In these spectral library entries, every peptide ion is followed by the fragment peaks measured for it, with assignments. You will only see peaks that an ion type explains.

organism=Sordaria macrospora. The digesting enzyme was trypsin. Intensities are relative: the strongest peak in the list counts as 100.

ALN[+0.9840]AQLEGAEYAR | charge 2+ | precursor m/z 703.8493
101.070 9 immonium Q
102.056 1 immonium E
136.076 1 immonium Y
157.133 60 a2
159.076 27 int(N[+0.9840]A-CO)
175.119 9 y1
185.128 28 b2
187.071 17 int(N[+0.9840]A)
200.103 6 int(AQ)
214.156 5 int(QL-CO)
229.118 2 int(LN[+0.9840])
242.150 3 int(QL)
246.156 5 y2
258.108 8 int(EGA)
300.155 8 b3
313.188 2 int(AQL)
315.129 29 int(N[+0.9840]AQ)
343.198 5 a4
353.185 1 b4-H2O
354.165 2 b4-NH3
371.193 6 b4
409.219 16 y3
428.214 10 int(LN[+0.9840]AQ)
471.258 2 a5
481.239 2 b5-H2O
482.226 7 b5-NH3
499.252 8 b5
509.753 6 y9-H2O++
538.261 16 y4
609.299 9 y5
666.320 92 y6
777.354 9 y7-H2O
795.361 100 y7
908.444 100 y8
1036.501 62 y9
1107.550 20 y10
1205.534 8 y11-NH3
1222.569 64 y11
Confidence: 99%

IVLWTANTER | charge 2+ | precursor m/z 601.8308
86.097 62 immonium L/I
159.092 14 immonium W
175.119 10 y1
185.165 84 a2
213.160 79 b2
272.175 14 int(LW-CO)
287.135 2 y2-NH3
300.171 13 int(LW)
304.161 1 y2
326.245 13 b3
337.167 3 y6-H2O++
383.207 1 int(LWT-H2O)
388.183 1 y3-NH3
399.238 2 int(VLW)
401.218 2 int(LWT)
405.210 1 y3
430.695 1 y7-NH3++
439.215 1 y7++
502.223 3 y4-NH3
519.251 10 y4
590.288 28 y5
673.327 1 y6-H2O
674.309 2 y6-NH3
691.334 99 y6
859.399 6 y7-H2O
877.417 100 y7
972.481 4 y8-H2O
990.501 93 y8
1089.561 8 y9
Confidence: 99%

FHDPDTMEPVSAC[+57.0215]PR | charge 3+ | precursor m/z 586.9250
133.043 2 immonium C(cam)
169.133 26 int(PV-CO)
175.119 3 y1
185.091 1 int(DP-CO)
197.128 8 int(PV)
199.107 1 int(EP-CO)
205.100 2 int(TM-CO)
209.091 1 int(EP-H2O)
213.087 2 int(DP)
227.102 3 int(EP)
233.094 2 int(TM)
253.093 5 int(HD)
255.145 7 y2-NH3
257.139 2 a2
261.090 3 int(ME)
266.149 1 int(PVS-H2O)
272.171 6 y2
284.160 2 int(PVS)
285.135 12 b2
296.123 1 int(PDT-H2O)
314.134 3 int(PDT)
328.113 1 int(DPD)
357.149 1 b6++
382.151 3 b3-H2O
393.700 14 y7++
400.161 25 b3
413.661 2 b7-H2O++
415.175 3 y3-NH3
429.162 2 int(DPDT)
432.202 7 y3
445.178 2 int(PDTM)
497.215 1 b4
503.240 14 y4
515.229 2 y9-NH3++
574.218 5 int(PDTME)
590.271 92 y5
612.240 6 b5
671.328 2 y6-H2O
689.342 30 y6
695.278 15 b6-H2O
713.287 18 b6
768.387 3 y7-H2O
786.391 100 y7
816.337 2 a7
826.317 8 b7-H2O
844.328 20 b7
897.424 6 y8-H2O
915.440 7 y8
945.375 3 a8
955.364 2 b8-H2O
973.371 26 b8
Confidence: 99%